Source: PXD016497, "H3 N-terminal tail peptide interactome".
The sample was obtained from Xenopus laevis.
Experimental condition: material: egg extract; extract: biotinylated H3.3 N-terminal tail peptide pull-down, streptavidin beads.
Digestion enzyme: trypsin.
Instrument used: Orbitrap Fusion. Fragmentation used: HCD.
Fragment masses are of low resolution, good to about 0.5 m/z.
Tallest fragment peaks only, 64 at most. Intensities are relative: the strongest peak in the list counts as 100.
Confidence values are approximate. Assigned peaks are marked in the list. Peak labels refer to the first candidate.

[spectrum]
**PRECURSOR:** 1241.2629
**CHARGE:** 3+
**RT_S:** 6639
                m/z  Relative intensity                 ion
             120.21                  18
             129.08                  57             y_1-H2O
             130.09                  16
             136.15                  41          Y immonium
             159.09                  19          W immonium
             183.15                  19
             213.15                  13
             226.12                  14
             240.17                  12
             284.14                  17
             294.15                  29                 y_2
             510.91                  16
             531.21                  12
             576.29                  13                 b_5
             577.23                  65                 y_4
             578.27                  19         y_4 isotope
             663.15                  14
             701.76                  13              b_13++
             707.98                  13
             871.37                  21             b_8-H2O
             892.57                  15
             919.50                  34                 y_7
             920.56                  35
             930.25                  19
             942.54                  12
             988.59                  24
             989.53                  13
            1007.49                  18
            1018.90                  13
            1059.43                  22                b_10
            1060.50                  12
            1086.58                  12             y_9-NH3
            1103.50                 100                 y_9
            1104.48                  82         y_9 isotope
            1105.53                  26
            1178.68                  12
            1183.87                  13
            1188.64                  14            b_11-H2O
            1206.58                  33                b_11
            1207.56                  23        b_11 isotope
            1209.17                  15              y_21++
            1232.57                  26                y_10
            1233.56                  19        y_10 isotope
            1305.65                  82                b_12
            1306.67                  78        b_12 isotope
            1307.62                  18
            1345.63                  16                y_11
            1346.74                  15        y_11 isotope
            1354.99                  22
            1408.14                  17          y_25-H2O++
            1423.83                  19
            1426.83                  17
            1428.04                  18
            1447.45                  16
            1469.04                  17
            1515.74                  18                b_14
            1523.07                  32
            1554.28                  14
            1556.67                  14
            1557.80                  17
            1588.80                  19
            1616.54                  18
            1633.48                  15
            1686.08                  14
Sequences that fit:
- KIGYNPDTVAFVPISGWNGDNMLEPSPNMPWFK, very high
Modified residues: none | Theoretical neutral mass: 3720.7745 Da | Mass error: -2.1 ppm | Bonds covered: 12 of 32 | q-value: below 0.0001 | Source protein: Elongation factor 1-alpha, somatic form (eef1as, P13549) | Species: Xenopus laevis | Precursor neutral mass: 3720.767 Da | Order taken from the database: K1-N5, P6-A10, S15-M22, P25-S26, P27-M29, P30-W31, F32-K33